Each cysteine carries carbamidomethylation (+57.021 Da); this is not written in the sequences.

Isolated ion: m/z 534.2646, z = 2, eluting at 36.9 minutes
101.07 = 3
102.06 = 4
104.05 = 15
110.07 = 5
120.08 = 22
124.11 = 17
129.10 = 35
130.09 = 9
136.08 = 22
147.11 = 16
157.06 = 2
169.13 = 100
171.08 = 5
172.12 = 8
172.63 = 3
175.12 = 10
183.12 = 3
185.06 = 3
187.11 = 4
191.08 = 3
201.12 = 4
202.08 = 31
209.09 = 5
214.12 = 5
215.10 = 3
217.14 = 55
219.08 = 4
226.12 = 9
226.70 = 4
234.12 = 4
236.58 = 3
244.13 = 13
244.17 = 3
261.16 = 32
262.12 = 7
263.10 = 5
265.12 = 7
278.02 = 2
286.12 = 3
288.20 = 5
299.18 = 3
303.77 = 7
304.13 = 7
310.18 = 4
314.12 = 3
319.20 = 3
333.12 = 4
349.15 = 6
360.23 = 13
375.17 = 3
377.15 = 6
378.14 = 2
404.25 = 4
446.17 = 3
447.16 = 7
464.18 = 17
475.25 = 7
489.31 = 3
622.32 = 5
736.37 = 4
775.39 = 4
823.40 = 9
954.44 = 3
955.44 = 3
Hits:
#1 IMSNFDVNK | high
PTMs: none
Formula: C46H74N12O15S
Precursor mass error: +2.7 ppm
Matched intensity: 44%
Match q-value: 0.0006
Protein: Apolipophorins (apolpp, Q9V496)
Residues: 1262-1270
Precursor neutral mass: 1066.515 Da
Assigned peaks: imm(M) at 104.05 | imm(F) at 120.08 | y1-H2O at 129.10 | y1-NH3 at 130.09 | y1 at 147.11 | a2 at 217.14 | y2-NH3 at 244.13 | y2 at 261.16 | internal-MSN at 333.12 | internal-SNF at 349.15 | y3 at 360.23 | internal-NFD at 377.15 | internal-SNFD at 464.18 | y4 at 475.25 | y5 at 622.32 | y6 at 736.37 | y7 at 823.40 | y8 at 954.44

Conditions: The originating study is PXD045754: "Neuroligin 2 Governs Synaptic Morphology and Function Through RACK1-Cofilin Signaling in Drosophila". Sample organism: Drosophila melanogaster. Recorded for this sample: extract: affinity pull-down. The digestion used trypsin. Precursors were fragmented using HCD; instrument: Q Exactive.